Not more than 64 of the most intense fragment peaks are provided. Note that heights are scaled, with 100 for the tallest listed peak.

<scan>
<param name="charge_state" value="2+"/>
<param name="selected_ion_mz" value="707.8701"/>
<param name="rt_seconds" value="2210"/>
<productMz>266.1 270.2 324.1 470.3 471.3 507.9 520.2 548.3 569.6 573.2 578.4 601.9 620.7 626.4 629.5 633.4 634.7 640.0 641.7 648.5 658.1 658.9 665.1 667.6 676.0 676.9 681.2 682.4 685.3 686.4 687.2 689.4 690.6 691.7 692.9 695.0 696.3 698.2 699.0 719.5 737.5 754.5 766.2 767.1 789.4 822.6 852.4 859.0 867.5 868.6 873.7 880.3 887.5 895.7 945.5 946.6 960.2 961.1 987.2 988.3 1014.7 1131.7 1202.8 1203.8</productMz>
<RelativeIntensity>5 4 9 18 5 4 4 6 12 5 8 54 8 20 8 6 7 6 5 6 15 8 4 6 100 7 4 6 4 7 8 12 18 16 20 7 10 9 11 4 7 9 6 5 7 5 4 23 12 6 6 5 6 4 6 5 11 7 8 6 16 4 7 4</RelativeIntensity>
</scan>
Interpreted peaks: 470.3 y3 | 569.6 y4 | 626.4 y5 | 754.5 y6 | 867.5 y7 | 1014.7 y8 | 507.9 y8^2 | 601.9 y10^2 | 270.2 b3 | 548.3 b5 | 789.4 b7 | 945.5 b9 | 1131.7 b10 | 737.5 y6-NH3 | 520.2 a5 | 633.4 a6 | 699.0 precursor-H2O^2 | 471.3 y3+i | 868.6 y7+i
Interpretation: VLGMM(ox)IQGVWHK, probability 98%
Explained intensity: 32%; Backbone bonds with an ion: 9 of 11; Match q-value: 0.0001; Organism: Trypanosoma brucei; Precursor neutral mass: 1413.726 Da; Residues the ladder does not order: V1-L2, H11-K12

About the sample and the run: Species sampled: Trypanosoma brucei brucei TREU927. Sample details: strain: TREU927; material: affinity-purified mitoribosomal small subunit assembly intermediate. Cleaved with trypsin. Note that the instrument was LTQ Orbitrap Elite. Expect fragment mass errors of up to 0.5 m/z.